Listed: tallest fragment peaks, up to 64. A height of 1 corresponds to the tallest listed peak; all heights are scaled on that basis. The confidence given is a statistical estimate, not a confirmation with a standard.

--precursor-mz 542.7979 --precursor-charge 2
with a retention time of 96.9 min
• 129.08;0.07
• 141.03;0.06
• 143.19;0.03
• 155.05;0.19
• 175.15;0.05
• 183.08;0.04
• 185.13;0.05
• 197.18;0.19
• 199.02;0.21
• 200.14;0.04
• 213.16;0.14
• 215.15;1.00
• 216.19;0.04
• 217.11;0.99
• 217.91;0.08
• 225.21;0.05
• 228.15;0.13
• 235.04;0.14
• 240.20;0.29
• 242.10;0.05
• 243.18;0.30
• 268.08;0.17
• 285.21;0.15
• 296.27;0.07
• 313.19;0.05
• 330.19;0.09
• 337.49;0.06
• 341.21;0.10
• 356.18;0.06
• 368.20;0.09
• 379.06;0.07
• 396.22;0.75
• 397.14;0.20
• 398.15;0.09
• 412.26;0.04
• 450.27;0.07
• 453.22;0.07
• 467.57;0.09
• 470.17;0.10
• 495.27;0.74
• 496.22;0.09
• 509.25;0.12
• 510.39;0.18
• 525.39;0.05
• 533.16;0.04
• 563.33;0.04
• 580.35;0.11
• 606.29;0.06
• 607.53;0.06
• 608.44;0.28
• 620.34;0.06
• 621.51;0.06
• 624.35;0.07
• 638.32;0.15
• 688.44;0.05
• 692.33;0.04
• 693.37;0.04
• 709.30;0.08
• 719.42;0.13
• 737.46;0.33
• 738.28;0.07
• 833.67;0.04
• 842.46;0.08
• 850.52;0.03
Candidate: ELPGIQVLES - 99%
Modified residues: none | Elemental formula: C48H81N11O17 | Calculated monoisotopic mass: 1083.5812 Da | Bonds covered: 6 of 9 | Observed mass: 1083.581 Da | Stretches of unproven order: E1-L2, P3-G4, E9-S10
Peak assignments:
m/z 215.15: a2
m/z 217.11: y2-H2O
m/z 737.46: b7
m/z 243.18: b2
m/z 510.39: b5
m/z 638.32: b6
m/z 235.04: y2
m/z 719.42: b7-H2O
m/z 330.19: y3-H2O
m/z 842.46: y8
m/z 738.28: b7 13C
m/z 379.06: b4-H2O
m/z 620.34: b6-H2O
m/z 688.44: y6
m/z 225.21: b2-H2O
m/z 850.52: b8

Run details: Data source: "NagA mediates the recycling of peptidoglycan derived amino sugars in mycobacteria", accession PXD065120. Taxonomy: Mycolicibacterium smegmatis. Sample conditions: material: whole cells; medium: Middlebrook 7H9; time: mid-exponential phase (OD600 0.8); genotype: nagA deletion mutant. Proteins were subjected to digestion with trypsin. For these measurements the instrument was Orbitrap Fusion. Fragment masses are of low resolution, good to about 0.5 m/z.